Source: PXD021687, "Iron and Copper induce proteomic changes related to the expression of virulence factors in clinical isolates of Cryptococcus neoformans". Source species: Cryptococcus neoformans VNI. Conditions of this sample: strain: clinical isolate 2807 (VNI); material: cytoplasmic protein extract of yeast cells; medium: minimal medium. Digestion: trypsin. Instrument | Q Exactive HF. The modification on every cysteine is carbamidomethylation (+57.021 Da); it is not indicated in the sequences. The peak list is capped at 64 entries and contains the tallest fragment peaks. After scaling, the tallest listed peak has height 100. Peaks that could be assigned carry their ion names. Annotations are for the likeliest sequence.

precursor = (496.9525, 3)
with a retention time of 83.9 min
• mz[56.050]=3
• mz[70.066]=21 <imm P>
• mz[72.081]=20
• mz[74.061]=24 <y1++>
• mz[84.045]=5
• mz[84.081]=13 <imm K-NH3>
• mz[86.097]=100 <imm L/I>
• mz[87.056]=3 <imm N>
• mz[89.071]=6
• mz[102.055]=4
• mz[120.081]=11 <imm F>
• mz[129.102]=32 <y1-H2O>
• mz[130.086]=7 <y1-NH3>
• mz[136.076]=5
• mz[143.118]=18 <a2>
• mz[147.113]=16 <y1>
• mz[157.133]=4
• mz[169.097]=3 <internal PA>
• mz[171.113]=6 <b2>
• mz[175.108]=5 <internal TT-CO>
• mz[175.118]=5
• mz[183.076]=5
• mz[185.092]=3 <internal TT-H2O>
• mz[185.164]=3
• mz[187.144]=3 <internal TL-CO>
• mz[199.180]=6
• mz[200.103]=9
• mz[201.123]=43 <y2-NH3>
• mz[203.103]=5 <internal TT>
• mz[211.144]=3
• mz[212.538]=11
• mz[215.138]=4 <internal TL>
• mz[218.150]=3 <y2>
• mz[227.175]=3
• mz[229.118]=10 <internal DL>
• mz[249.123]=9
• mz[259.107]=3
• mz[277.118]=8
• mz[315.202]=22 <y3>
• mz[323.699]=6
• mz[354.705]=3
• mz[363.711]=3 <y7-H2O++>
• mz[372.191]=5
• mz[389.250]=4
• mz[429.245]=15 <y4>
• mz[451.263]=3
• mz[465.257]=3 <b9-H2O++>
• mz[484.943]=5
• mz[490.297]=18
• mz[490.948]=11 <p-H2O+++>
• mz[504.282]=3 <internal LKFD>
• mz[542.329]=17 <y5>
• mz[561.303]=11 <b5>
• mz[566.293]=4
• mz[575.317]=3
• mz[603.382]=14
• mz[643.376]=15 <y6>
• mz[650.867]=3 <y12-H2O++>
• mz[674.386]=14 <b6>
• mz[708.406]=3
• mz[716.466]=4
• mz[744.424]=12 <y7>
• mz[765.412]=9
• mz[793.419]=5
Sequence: GLKFDLATTLNPAK
Match confidence: near certain, 99%
Alternative assignments: nothing close
PTMs: none
Formula: C68H113N17O20
Theoretical neutral mass: 1487.8348 Da
Backbone bonds with an ion: 10 of 13
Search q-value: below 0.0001
From protein: Voltage-dependent anion channel protein 2 (CNAG_02974, J9VHP1)
Protein positions: 96-109
Neutral mass: 1487.836 Da
Order not fixed by the main ion series: G1-L2, K3-D5